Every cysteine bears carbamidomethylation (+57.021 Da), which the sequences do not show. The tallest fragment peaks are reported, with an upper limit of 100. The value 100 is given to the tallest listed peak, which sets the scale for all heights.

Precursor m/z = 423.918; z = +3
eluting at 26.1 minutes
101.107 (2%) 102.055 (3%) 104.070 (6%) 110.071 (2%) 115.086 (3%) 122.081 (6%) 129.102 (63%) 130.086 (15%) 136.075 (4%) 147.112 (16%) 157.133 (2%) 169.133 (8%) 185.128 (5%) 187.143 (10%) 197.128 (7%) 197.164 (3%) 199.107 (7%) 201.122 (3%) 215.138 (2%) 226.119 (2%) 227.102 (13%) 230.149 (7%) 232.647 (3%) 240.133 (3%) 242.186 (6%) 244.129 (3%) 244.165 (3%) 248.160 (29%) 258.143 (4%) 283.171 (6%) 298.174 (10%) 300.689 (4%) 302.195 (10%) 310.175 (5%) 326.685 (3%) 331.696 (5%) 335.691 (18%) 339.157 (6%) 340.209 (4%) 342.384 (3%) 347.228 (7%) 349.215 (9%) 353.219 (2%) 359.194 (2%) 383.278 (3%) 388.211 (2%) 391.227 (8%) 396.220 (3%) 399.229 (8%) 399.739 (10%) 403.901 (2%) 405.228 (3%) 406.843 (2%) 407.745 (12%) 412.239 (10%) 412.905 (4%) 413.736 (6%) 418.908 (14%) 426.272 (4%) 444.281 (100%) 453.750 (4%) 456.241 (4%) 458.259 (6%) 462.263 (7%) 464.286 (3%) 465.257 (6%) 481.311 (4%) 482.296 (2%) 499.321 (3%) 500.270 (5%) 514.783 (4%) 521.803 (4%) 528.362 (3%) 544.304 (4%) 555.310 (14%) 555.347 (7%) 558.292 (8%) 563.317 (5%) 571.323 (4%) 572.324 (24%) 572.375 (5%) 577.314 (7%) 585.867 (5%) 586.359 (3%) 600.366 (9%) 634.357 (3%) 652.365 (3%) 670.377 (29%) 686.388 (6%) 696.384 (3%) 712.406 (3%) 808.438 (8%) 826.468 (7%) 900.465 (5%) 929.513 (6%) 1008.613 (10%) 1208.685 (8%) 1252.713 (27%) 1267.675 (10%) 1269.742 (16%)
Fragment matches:
y1 +K: 147.11
y2 +T: 248.16
y3 +V: 347.23
y4 +P: 444.28
y6 +PE: 670.38
y6++: 335.69
y8 +ET: 900.47
y9++ +K: 514.78
y10++ +L: 571.32
b2 +KL: 242.19
b4 +KE: 499.32
b5 +T: 600.37
b5++: 300.69
b6++ +P: 349.22
b7 +E: 826.47
b7++: 413.74
b8++ +P: 462.26
y1-H2O: 129.10
y1-NH3: 130.09
y2-H2O: 230.15
y4-H2O: 426.27
y5-H2O: 555.31
y6-H2O: 652.37
y6-H2O++: 326.69
b4-H2O: 481.31
b4-NH3: 482.30
b6-H2O++: 340.21
b8-NH3++: 453.75
a1: 101.11
a5: 572.38
parent: 1269.74
int PVT: 298.17
int KET: 359.19
int KETP: 456.24
immonium E: 102.06
First choice: KLKETPEPVTK [99%]
PTMs: none
Bonds covered: 10 of 10
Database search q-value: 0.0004
Precursor neutral mass: 1268.732 Da
Order not fixed by the main ion series: none

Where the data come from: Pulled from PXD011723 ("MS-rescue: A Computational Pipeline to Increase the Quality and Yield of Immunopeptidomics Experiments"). The sample under study is from Homo sapiens. Recorded for this sample: strain: Jurkat; material: cells; health: T-cell acute lymphoblastic leukemia; treatment: lysis with sodium deoxycholate; dose: 0.25% (w/v); extract: HLA class I immunoprecipitation (W6/32); fraction: pooled odd fractions. Prep note: protease digestion skipped. Spectra from Orbitrap Fusion Lumos.